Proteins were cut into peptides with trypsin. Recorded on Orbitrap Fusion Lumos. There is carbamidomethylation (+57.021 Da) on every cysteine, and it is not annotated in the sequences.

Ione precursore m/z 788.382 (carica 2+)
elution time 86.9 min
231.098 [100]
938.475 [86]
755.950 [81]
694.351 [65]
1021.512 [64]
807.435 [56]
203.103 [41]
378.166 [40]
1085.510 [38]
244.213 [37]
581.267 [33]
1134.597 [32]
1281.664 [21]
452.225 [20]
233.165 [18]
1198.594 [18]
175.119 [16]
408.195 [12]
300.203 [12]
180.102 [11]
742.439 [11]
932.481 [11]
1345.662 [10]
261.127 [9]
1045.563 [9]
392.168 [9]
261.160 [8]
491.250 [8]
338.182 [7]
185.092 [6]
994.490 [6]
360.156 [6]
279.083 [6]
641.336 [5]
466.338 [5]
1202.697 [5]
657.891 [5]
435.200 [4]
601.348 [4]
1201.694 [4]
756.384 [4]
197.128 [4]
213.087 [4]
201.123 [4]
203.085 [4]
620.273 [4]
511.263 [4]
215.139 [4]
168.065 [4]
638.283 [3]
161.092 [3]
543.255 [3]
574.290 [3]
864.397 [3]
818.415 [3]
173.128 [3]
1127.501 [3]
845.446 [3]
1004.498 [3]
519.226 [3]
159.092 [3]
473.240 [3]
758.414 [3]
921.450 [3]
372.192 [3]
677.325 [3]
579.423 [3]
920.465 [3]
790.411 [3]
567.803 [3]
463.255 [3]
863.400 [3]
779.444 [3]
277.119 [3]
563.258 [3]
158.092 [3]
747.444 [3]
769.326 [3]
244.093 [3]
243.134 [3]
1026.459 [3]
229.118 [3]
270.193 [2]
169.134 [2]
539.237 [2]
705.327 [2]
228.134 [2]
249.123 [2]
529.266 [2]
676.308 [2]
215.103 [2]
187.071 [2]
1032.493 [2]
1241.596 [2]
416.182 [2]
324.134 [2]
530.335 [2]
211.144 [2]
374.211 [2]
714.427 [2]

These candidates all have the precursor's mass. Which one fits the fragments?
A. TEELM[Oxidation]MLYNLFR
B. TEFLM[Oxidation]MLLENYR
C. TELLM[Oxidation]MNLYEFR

B, that is, TEFLM[Oxidation]MLLENYR. Compare the matched b and y ions: 4 for A, 16 for B and 3 for C.

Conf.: 99%
Ions assigned:
* 158.092 = y(1)-NH3+
* 175.119 = y(1)+
* 203.103 = a(2)+
* 213.087 = b(2)-H2O+
* 215.139 = internal-LE-CO
* 231.098 = b(2)+
* 233.165 = internal-FL-CO
* 243.134 = internal-LE
* 244.093 = internal-EN
* 249.123 = internal-EF-CO
* 261.127 = internal-LM[Oxidation]
* 261.160 = internal-FL
* 277.119 = internal-EF
* 279.083 = internal-M[Oxidation]M
* 338.182 = y(2)+
* 360.156 = b(3)-H2O+
* 378.166 = b(3)+
* 392.168 = internal-LM[Oxidation]M
* 408.195 = internal-FLM[Oxidation]
* 435.200 = y(3)-NH3+
* 452.225 = y(3)+
* 463.255 = a(4)+
* 473.240 = b(4)-H2O+
* 491.250 = b(4)+
* 511.263 = y(8)-CH4SO++
* 539.237 = internal-FLM[Oxidation]M
* 543.255 = y(8)++
* 563.258 = y(4)-H2O+
* 574.290 = b(5)-CH4SO+
* 581.267 = y(4)+
* 620.273 = b(5)-H2O+
* 638.283 = b(5)+
* 677.325 = y(5)-NH3+
* 694.351 = y(5)+
* 705.327 = b(6)-CH4SO+
* 756.384 = prec-CH4SO++
* 769.326 = b(6)+
* 790.411 = y(6)-NH3+
* 807.435 = y(6)+
* 818.415 = b(7)-CH4SO+
* 864.397 = b(7)-H2O+
* 920.465 = y(7)-H2O+
* 921.450 = y(7)-NH3+
* 938.475 = y(7)+
* 1021.512 = y(8)-CH4SO+
* 1085.510 = y(8)+
* 1134.597 = y(9)-CH4SO+
* 1198.594 = y(9)+
* 1281.664 = y(10)-CH4SO+
* 1345.662 = y(10)+